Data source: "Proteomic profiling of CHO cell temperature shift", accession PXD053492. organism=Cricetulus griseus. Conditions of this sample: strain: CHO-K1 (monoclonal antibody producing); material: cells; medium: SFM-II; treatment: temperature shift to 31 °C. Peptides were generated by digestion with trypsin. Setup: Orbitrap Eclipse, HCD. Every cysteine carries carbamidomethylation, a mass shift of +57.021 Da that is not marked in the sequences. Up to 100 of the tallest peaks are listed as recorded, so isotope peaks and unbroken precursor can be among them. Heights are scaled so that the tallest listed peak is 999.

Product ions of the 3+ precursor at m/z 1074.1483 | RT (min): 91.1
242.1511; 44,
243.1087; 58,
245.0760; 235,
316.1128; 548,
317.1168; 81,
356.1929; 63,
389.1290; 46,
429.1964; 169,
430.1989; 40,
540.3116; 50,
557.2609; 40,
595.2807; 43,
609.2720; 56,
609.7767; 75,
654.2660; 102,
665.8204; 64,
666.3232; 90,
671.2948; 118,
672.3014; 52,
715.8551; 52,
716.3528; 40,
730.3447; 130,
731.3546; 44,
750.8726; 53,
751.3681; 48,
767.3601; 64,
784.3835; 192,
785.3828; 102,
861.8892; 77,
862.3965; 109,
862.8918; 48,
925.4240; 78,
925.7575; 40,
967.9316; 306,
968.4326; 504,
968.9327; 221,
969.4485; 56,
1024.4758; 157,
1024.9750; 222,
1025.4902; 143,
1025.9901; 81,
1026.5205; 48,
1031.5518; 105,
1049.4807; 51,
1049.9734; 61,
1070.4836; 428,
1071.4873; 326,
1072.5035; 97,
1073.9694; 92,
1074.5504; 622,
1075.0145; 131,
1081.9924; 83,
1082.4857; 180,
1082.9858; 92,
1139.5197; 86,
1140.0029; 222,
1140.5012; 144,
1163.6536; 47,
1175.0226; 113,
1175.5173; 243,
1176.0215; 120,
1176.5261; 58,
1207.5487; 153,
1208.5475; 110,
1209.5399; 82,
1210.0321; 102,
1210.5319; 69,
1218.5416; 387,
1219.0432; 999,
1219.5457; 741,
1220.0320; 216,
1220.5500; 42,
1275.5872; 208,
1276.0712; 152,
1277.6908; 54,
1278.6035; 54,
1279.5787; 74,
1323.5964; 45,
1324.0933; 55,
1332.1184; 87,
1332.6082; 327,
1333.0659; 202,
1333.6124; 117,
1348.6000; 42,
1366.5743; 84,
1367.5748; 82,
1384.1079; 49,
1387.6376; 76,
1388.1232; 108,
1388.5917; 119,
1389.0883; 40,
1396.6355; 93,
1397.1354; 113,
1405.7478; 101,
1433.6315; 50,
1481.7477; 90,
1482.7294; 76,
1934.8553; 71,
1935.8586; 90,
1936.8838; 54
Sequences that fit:
* DEALQNISADDLPDSASQ(deam)AAHPQDSAFSYR (good)
* DEALQNISADDLPDSASQAAHPQDSAFSYR at M+1 (speculative)
The extra dalton could be deamidation or an isotope peak.
Formula: C135H202N38O54
Calculated mass: 3219.4229 Da
Cleavages seen: 16 of 29
Protein match: GTPase-activating protein and VPS9 domain-containing protein 1 (Gapvd1, A0A8C2QG51)
Residues: 1096-1125
Measured neutral mass: 3219.423 Da
Identified fragments, assuming the first:
242.1511: int LQ
243.1087: int QN
245.0760: b(2)
316.1128: b(3)
317.1168: b(3) iso1
356.1929: int LQN
389.1290: int SADD
429.1964: b(4)
430.1989: b(4) iso1
557.2609: b(5)
595.2807: y(10)-H2O^2
654.2660: b(6)-NH3
666.3232: y(12)-H2O^2
671.2948: b(6)
672.3014: b(6) iso1
730.3447: y(6)
731.3546: y(6) iso1
767.3601: b(7)-NH3
784.3835: b(7)
785.3828: b(7) iso1
862.3965: y(16)^2
862.8918: y(16)^2 iso1
925.4240: b(9)-NH3
968.4326: y(18)^2
968.9327: y(18)^2 iso1
1024.9750: y(19)^2
1070.4836: y(9)
1071.4873: y(9) iso1
1082.4857: y(20)^2
1082.9858: y(20)^2 iso1
1140.0029: y(21)^2
1140.5012: y(21)^2 iso1
1175.5173: y(22)^2
1176.0215: y(22)^2 iso1
1176.5261: y(22)^2 iso2
1207.5487: y(10)
1208.5475: y(10) iso1
1219.0432: y(23)^2
1219.5457: y(23)^2 iso1
1275.5872: y(24)^2
1278.6035: y(11)
1323.5964: y(25)-H2O^2
1324.0933: y(25)-H2O^2 iso1
1332.6082: y(25)^2
1387.6376: y(26)-H2O^2
1396.6355: y(26)^2
1397.1354: y(26)^2 iso1